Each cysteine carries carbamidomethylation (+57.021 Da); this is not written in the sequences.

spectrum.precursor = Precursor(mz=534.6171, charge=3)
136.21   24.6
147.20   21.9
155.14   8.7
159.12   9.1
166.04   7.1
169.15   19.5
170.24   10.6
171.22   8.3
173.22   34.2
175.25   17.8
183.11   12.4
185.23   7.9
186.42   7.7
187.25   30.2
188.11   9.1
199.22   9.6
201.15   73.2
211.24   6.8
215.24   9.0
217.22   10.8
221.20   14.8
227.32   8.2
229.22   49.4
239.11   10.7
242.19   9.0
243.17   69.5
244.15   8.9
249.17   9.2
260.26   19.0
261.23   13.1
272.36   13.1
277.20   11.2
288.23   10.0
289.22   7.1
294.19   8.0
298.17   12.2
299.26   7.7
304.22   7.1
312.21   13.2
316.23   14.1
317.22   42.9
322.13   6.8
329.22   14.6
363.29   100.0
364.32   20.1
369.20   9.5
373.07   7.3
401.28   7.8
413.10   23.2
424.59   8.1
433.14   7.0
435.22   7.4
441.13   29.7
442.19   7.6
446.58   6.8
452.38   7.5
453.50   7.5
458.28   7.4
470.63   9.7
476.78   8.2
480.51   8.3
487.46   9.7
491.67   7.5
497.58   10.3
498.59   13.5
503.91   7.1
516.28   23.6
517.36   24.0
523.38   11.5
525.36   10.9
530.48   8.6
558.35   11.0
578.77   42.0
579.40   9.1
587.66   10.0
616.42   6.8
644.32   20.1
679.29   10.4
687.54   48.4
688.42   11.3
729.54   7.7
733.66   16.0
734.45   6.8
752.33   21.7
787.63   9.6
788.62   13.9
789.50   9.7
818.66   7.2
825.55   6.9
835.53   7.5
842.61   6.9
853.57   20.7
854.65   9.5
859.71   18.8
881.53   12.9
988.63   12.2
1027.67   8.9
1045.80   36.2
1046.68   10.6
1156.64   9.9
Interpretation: VESLQGEAGDKVELK
Probability: 99%
Modified residues: none
Chemical formula: C68H116N18O26
Calculated mass: 1600.8308 Da
Error: -0.8 ppm
Source protein: Large ribosomal subunit protein bL21 (rplU, Q9RY64)
Peak assignments: 147.20 (y1), 201.15 (a2), 211.24 (b2-H2O), 229.22 (b2), 260.26 (y2), 288.23 (a3), 316.23 (b3), 363.29 (b7-H2O 2+), 401.28 (a4), 523.38 (y10 2+), 587.66 (y11 2+), 616.42 (y5), 687.54 (y13 2+), 788.62 (y7), 842.61 (y8-NH3), 859.71 (y8), 988.63 (y9), 1045.80 (y10), 1046.68 (y10 13C), 1156.64 (y11-NH3)

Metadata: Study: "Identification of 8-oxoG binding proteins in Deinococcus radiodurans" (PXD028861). The biological source of the sample is Deinococcus radiodurans R1 = ATCC 13939 = DSM 20539. Recorded for this sample: strain: R1 (ATCC 13939); material: whole-cell lysate; genotype: wild type; treatment: 8-oxoG-modified RNA bait; medium: TGY; time: harvested at OD600 0.8; extract: RNA affinity pull-down eluate. Protease: trypsin. Fragmented using HCD. Fragment tolerance: 0.5 m/z.